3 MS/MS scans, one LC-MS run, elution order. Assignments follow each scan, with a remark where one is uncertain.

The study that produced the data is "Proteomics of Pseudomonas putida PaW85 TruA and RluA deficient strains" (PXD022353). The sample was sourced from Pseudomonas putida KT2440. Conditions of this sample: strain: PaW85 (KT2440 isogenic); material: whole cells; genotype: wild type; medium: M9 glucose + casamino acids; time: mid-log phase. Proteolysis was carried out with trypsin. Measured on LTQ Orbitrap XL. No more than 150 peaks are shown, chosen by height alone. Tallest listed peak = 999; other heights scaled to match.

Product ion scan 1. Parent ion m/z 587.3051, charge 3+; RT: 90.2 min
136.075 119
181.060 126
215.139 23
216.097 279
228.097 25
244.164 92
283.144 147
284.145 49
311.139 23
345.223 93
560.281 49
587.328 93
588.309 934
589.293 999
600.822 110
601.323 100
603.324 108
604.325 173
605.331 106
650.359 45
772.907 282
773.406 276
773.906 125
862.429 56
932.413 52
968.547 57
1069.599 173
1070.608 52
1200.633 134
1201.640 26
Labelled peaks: 216.10 (b2) | 244.16 (y2) | 600.82 (y10^2) | 601.32 (y10^2 13C) | 650.36 (y11^2) | 772.91 (y14^2) | 773.41 (y14^2 13C) | 773.91 (y14^2 13C2) | 968.55 (y8) | 1069.60 (y9) | 1070.61 (y9 13C) | 1200.63 (y10) | 1201.64 (y10 13C)
Peptide: SQGSTVMTTLERPQPK (prob. 90%)
Chemical formula: C73H126N22O26S
Cleavages seen: 6 of 15
Organism: Pseudomonas putida

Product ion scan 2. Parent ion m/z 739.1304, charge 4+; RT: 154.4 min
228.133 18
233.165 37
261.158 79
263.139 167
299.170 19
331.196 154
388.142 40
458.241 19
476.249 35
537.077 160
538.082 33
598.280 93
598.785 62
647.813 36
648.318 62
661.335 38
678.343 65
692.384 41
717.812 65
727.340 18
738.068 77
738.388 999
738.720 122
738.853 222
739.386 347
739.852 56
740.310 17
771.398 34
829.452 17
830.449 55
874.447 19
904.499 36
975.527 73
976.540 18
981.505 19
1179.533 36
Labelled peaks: nothing assigned
Peptide: no confident match

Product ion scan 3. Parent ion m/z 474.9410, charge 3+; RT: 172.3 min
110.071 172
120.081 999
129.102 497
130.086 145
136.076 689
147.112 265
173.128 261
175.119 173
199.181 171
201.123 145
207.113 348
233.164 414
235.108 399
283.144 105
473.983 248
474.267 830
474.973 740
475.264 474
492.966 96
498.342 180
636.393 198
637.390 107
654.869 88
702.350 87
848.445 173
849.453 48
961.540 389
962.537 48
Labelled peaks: 120.08 (immonium F) | 129.10 (y1-H2O) | 130.09 (y1-NH3) | 147.11 (y1) | 173.13 (a2) | 201.12 (b2) | 207.11 (internal-SF-CO) | 235.11 (internal-SF) | 654.87 (y11^2) | 848.45 (y7) | 849.45 (y7 13C) | 961.54 (y8) | 962.54 (y8 13C)
Peptide: LSFILDDKMVIK as its M+1 isotope (prob. 90%)
Chemical formula: C66H112N14O18S
Cleavages seen: 5 of 11
Organism: Pseudomonas putida